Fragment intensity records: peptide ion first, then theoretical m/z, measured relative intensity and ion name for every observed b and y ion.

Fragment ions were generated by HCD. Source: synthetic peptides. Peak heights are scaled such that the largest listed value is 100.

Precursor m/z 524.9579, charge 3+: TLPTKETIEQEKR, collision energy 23
152.111	1	y2²⁺
175.119	1	y1
215.139	19	b2
280.661	1	y4²⁺
303.214	2	y2
312.192	1	b3
335.692	1	b6²⁺
345.182	1	y5²⁺
386.216	1	b7²⁺
401.725	1	y6²⁺
432.257	1	y3
452.248	1	y7²⁺
516.770	1	y8²⁺
560.315	1	y4
580.817	2	y9²⁺
631.341	2	y10²⁺
635.830	1	b11²⁺
670.377	1	b6
679.867	100	y11²⁺
689.358	1	y5
736.409	1	y12²⁺
771.425	1	b7
802.442	1	y6
884.509	1	b8
903.489	1	y7
1032.532	1	y8
1160.627	1	y9

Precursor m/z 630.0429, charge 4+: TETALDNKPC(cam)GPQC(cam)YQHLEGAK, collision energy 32
147.113	20	y1
218.150	4	y2
231.098	100	b2
275.171	23	y3
327.682	5	y6²⁺
332.145	19	b3
403.182	4	b4
404.214	16	y4
473.243	4	y8²⁺
516.266	3	b5
517.298	17	y5
548.913	9	y14³⁺
553.258	6	y9²⁺
591.612	4	y15³⁺
629.626	16	y16³⁺
631.293	4	b6
654.357	23	y6
665.814	8	y11²⁺
667.968	23	y17³⁺
694.325	13	y12²⁺
705.663	39	y18³⁺
729.342	26	y19³⁺
763.025	21	y20³⁺
774.340	13	y13²⁺
782.416	12	y7
822.867	99	y14²⁺
886.914	11	y15²⁺
943.935	21	y16²⁺
945.479	14	y8
1001.449	25	y17²⁺
1057.991	26	y18²⁺
1105.510	10	y9
1330.621	4	y11
1387.642	7	y12
1644.726	6	y14

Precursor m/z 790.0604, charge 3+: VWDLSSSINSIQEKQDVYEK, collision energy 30
147.113	8	y1
276.155	10	y2
286.155	42	b2
401.182	58	b3
439.219	20	y3
514.266	5	b4
538.287	10	y4
601.298	2	b5
640.330	2	y10²⁺
653.314	6	y5
683.846	3	y11²⁺
740.868	13	y12²⁺
781.373	10	y6
797.410	8	y13²⁺
840.926	16	y14²⁺
884.442	31	y15²⁺
909.468	7	y7
927.958	65	y16²⁺
984.500	35	y17²⁺
1002.489	2	b9
1038.510	8	y8
1042.013	100	y18²⁺
1047.013	4	b18²⁺
1135.053	11	y19²⁺
1166.569	13	y9
1279.653	6	y10
1366.685	9	y11
1480.728	11	y12

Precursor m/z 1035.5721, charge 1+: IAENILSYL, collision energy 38
132.102	1	y1
185.128	77	b2
295.165	10	y2
314.171	41	b3
428.214	100	b4
495.281	6	y4
541.298	30	b5
608.365	1	y5
654.382	2	b6

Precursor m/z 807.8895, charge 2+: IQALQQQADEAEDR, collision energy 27
175.119	17	y1
242.150	74	b2
290.146	13	y2
313.187	100	b3
419.188	14	y3
426.271	18	b4
490.226	14	y4
554.330	10	b5
595.258	11	y10²⁺
619.268	15	y5
687.318	11	y12²⁺
734.295	18	y6
751.348	14	y13²⁺
805.332	40	y7
933.391	40	y8
1061.449	54	y9
1189.508	42	y10
1302.592	37	y11
1373.629	57	y12

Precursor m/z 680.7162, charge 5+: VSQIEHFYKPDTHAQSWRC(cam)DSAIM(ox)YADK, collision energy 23
147.113	11	y1
187.108	37	b2
262.140	6	y2
315.166	8	b3
496.240	4	y4
551.939	7	b14³⁺
566.793	8	b9²⁺
672.833	78	b11²⁺
685.972	100	y17³⁺
737.696	11	b18³⁺
756.360	10	y6
756.665	28	y19³⁺
791.886	7	b13²⁺
799.363	9	y20³⁺
827.397	6	y7
827.405	6	b14²⁺
841.420	13	b7
853.718	8	y21³⁺
873.882	8	y14²⁺
909.401	12	y15²⁺

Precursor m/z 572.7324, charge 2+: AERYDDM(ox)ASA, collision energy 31
177.087	66	y2
357.188	11	b3
375.656	21	b6²⁺
449.174	54	b7²⁺
635.278	17	b5
750.305	100	b6
897.341	57	b7
968.378	38	b8

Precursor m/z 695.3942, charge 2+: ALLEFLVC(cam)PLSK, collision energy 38
147.113	13	y1
185.128	60	b2
234.145	22	y2
298.213	17	b3
347.229	7	y3
444.282	100	y4
604.312	48	y5
703.381	23	y6
816.465	27	y7
963.533	22	y8
1092.576	13	y9

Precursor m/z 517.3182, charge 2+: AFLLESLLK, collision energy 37
147.113	23	y1
219.113	100	b2
260.197	36	y2
332.197	15	b3
373.281	14	y3
460.313	39	y4
589.356	52	y5
702.440	86	y6
815.524	67	y7
962.592	3	y8

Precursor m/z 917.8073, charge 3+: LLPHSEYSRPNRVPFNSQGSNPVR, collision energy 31
175.119	100	y1
227.175	16	b2
371.240	16	y3
461.287	4	b4
601.799	11	y11²⁺
629.337	4	y6
677.362	6	b6
725.881	22	b12²⁺
729.384	5	y13²⁺
757.395	10	y7
775.415	11	b13²⁺
834.932	49	y15²⁺
844.427	14	y8
956.498	5	y17²⁺
958.470	8	y9
1038.030	21	y18²⁺
1083.558	7	b9
1102.551	7	y19²⁺
1105.538	5	y10
1134.069	8	b20²⁺
1146.067	14	y20²⁺
1191.091	25	b21²⁺
1202.591	44	y11
1214.597	8	y21²⁺
1239.617	10	b22²⁺
1263.123	15	y22²⁺
1289.151	28	b23²⁺
1294.654	4	b11
1301.660	12	y12

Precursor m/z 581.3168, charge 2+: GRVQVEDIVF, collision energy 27
166.086	32	y1
214.130	1	b2
265.155	27	y2
270.666	1	b5²⁺
335.188	2	b6²⁺
392.701	13	b7²⁺
441.257	3	b4
449.243	17	b8²⁺
498.777	3	b9²⁺
540.325	5	b5
669.368	6	b6
784.395	60	b7
897.479	100	b8
996.547	32	b9

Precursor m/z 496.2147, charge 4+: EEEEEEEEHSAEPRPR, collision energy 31
175.119	10	y1
259.092	22	b2
263.166	100	y4²⁺
272.172	4	y2
360.184	5	y9³⁺
406.722	21	y7²⁺
446.213	23	y11³⁺
475.252	30	y8²⁺
489.227	30	y12³⁺
532.241	21	y13³⁺
539.773	16	y9²⁺
575.255	13	y14³⁺
604.294	26	y10²⁺
668.816	21	y11²⁺
733.337	13	y12²⁺
797.858	5	y13²⁺